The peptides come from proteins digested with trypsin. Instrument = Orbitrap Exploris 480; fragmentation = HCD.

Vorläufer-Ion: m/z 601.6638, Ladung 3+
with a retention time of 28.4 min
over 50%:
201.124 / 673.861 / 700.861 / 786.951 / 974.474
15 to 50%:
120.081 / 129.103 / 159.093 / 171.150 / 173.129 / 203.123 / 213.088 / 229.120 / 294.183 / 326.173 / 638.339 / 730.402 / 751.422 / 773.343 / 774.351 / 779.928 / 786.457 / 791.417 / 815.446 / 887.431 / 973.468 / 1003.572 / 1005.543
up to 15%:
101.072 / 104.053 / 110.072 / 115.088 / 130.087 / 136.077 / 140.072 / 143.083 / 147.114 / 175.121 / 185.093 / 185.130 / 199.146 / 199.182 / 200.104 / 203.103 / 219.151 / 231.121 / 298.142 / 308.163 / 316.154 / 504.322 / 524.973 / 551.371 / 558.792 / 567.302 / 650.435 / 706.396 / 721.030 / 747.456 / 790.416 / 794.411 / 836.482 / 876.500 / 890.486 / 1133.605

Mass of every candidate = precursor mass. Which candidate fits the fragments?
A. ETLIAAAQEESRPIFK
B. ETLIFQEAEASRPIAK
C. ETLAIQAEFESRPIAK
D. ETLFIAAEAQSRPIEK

Answer A: ETLIAAAQEESRPIFK.

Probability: 99%
Peaks accounted for: 101.072: imm(Q), 120.081: imm(F), 129.103: y1-H2O, 130.087: y1-NH3, 147.114: y1, 203.103: a2, 213.088: b2-H2O, 294.183: y2, 326.173: b3-H2O, 504.322: y4, 558.792: y9-NH3²⁺, 567.302: y9²⁺, 638.339: y11²⁺, 673.861: y12²⁺, 730.402: y13²⁺, 747.456: y6, 786.951: y14²⁺, 876.500: y7, 1005.543: y8, 1133.605: y9